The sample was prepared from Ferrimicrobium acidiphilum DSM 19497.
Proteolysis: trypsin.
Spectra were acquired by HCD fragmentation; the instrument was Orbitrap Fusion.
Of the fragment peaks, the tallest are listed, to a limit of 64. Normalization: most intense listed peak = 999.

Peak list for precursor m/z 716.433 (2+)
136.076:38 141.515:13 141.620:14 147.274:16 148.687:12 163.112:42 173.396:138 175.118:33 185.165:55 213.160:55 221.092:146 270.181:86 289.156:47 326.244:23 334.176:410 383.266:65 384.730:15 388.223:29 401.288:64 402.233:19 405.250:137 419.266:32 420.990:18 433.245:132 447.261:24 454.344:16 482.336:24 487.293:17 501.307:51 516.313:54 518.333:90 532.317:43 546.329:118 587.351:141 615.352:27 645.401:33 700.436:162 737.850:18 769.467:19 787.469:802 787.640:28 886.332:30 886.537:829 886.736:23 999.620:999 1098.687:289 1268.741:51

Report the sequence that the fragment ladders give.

In neutral form, the 2+ precursor at m/z 716.433 has a mass of 1430.851 Da.

Series: y; read from: C-terminus; start: water plus a proton (19.018):
y1 175.118: +156.100 = R
y3 401.288: +226.170 = a gap consistent with L/I + L/I
y4 516.313: +115.025 = D
y5 587.351: +71.038 = A
y6 700.436: +113.085 = L/I
y7 787.469: +87.033 = S
y8 886.537: +99.068 = V
y9 999.620: +113.083 = L/I
y10 1098.687: +99.067 = V
Difference between MH+ and the last y ion: 333.17 = residues not identified by this step

Start at 1.007 (a proton) and follow the b series from the N-terminus:
b2 221.092: +220.085 = a gap consistent with G + Y
b3 334.176: +113.084 = L/I
b4 433.245: +99.069 = V
b5 546.329: +113.084 = L/I
b6 645.401: +99.072 = V

So far the sequence reads [220.085]LVLVSLAD[226.170]R, with masses in place of the unread parts. Mass does not tell L from I, so L stands for either.

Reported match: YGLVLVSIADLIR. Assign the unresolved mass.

YG accounts for the 220.085 gap (calc. 220.085).
LI accounts for the 226.170 gap (calc. 226.168).
Its calculated mass is 1430.850 Da, and the precursor gives 1430.851.

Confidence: confident
Peak labels: y1 = 175.118, y3 = 401.288, y4 = 516.313, y5 = 587.351, y6 = 700.436, y7 = 787.469, y8 = 886.537, y9 = 999.620, y10 = 1098.687, b2 = 221.092, b3 = 334.176, b4 = 433.245, b5 = 546.329, b6 = 645.401, a4 = 405.250, a5 = 518.333, int LV-28 = 185.165, int LV = 213.160, int GLV = 270.181, int LVL = 326.244, int GLVL = 383.266, immonium Y = 136.076